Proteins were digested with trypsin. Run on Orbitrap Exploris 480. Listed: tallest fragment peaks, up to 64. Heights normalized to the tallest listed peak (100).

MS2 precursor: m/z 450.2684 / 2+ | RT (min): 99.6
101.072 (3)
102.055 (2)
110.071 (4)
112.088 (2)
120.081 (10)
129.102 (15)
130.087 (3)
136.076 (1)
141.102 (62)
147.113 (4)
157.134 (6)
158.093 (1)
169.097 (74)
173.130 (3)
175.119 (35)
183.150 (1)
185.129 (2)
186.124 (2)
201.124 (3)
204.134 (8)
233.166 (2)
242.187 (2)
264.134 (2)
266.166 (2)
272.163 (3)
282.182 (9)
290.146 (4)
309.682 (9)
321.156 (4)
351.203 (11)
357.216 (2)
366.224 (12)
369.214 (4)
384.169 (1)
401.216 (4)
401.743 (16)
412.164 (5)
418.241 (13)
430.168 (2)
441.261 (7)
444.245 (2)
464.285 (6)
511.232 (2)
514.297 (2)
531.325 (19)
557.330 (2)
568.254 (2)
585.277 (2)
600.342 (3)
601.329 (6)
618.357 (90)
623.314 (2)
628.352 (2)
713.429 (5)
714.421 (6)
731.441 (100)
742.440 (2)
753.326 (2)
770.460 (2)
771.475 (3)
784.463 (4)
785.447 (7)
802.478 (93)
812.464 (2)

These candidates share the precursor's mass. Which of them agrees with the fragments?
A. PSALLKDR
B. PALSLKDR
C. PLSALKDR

Result: B, PALSLKDR.

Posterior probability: 99%
Peak annotations: Imm-R-NH3 112.09; a2+ 141.10; AL-CO internal 157.13; y1-NH3+ 158.09; b2+ 169.10; LS-CO internal 173.13; y1+ 175.12; AL internal 185.13; LS internal 201.12; LK internal 242.19; y4++ 266.17; ALS internal 272.16; b3+ 282.18; y2+ 290.15; y5++ 309.68; b4-H2O+ 351.20; y6-H2O++ 357.22; y6++ 366.22; b4+ 369.21; y3-NH3+ 401.22; y7++ 401.74; y3+ 418.24; precursor-H2O++ 441.26; SLKD internal 444.25; b5-H2O+ 464.29; y4-NH3+ 514.30; y4+ 531.33; y5-H2O+ 600.34; y5-NH3+ 601.33; y5+ 618.36; y6-H2O+ 713.43; y6-NH3+ 714.42; y6+ 731.44; y7-H2O+ 784.46; y7-NH3+ 785.45; y7+ 802.48